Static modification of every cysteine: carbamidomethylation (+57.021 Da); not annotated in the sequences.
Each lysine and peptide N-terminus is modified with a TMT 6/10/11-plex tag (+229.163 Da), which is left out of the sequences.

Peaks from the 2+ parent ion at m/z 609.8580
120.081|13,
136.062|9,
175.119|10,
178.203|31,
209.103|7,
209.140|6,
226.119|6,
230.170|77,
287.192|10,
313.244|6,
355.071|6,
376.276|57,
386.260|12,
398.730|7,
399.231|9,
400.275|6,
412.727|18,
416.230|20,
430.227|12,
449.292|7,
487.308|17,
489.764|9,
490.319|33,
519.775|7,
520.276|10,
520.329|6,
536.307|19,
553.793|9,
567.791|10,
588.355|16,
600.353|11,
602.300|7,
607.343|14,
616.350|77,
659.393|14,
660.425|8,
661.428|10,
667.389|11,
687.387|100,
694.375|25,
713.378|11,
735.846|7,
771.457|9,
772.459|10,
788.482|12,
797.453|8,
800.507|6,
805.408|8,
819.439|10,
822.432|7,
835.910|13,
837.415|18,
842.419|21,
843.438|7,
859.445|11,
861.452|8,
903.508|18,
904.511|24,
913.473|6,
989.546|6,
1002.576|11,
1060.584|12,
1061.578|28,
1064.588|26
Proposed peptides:
1. GIAEENK	more likely than not, 80%
2. GLAEENK	less likely, 10%
Labelled peaks for the leading candidate: 230.170 cleaved tag; 287.192 b(1)+; 376.276 y(1)+; 400.275 b(2)+; 490.319 y(2)+; 600.353 b(4)+; 819.439 y(5)+; 843.438 b(6)+

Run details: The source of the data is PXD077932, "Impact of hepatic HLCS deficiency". The sample originates from Mus musculus. Sample conditions: run type: fraction series; material: liver; genotype: Hlcs floxed; time: 24 h fasted; tmt mix: eGFP-injected control and iCre-injected Hlcs liver knockout; fraction: 17. Proteins were proteolysed with trypsin. Instrument used: Orbitrap Fusion Lumos. Fragmentation used: HCD.